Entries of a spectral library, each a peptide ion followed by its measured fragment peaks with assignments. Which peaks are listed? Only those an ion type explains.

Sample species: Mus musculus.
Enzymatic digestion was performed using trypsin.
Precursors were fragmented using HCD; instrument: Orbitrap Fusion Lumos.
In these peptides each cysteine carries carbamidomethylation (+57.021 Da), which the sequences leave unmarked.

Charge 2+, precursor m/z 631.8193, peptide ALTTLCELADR
* x=102.055, y=11.3, annotation=Imm-E
* x=133.043, y=3.9, annotation=Imm-C(cam)
* x=157.133, y=100.0, annotation=a2+
* x=175.106, y=3.6, annotation=internal-TT-CO
* x=175.119, y=48.4, annotation=y1+
* x=185.092, y=26.2, annotation=internal-TT-H2O
* x=185.128, y=72.1, annotation=b2+
* x=187.143, y=13.5, annotation=internal-LT-CO
* x=197.128, y=13.0, annotation=internal-LT-H2O
* x=203.102, y=11.4, annotation=internal-TT
* x=215.139, y=20.5, annotation=internal-LT
* x=243.132, y=5.9, annotation=internal-EL
* x=268.166, y=13.6, annotation=b3-H2O+
* x=286.175, y=15.3, annotation=b3+
* x=290.145, y=4.9, annotation=y2+
* x=361.182, y=16.3, annotation=y3+
* x=369.214, y=21.4, annotation=b4-H2O+
* x=382.174, y=11.6, annotation=y6++
* x=403.165, y=4.1, annotation=internal-LCE
* x=438.711, y=5.8, annotation=y7++
* x=474.266, y=17.1, annotation=y4+
* x=482.296, y=4.2, annotation=b5-H2O+
* x=489.244, y=3.9, annotation=y8++
* x=585.299, y=4.2, annotation=y5-H2O+
* x=603.311, y=29.7, annotation=y5+
* x=763.337, y=92.4, annotation=y6+
* x=876.421, y=63.5, annotation=y7+
* x=977.470, y=51.3, annotation=y8+
* x=1078.517, y=51.9, annotation=y9+
How sure: highly likely

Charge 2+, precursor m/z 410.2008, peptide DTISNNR
* x=112.087, y=3.1, annotation=Imm-R-NH3
* x=173.129, y=3.9, annotation=internal-IS-CO
* x=175.119, y=11.9, annotation=y1+
* x=189.087, y=33.8, annotation=a2+
* x=199.071, y=4.2, annotation=b2-H2O+
* x=201.124, y=5.2, annotation=internal-IS
* x=217.082, y=20.2, annotation=b2+
* x=229.092, y=2.9, annotation=internal-NN
* x=312.157, y=2.8, annotation=b3-H2O+
* x=403.204, y=10.1, annotation=y3+
* x=490.236, y=100.0, annotation=y4+
* x=603.321, y=45.1, annotation=y5+
How sure: highly likely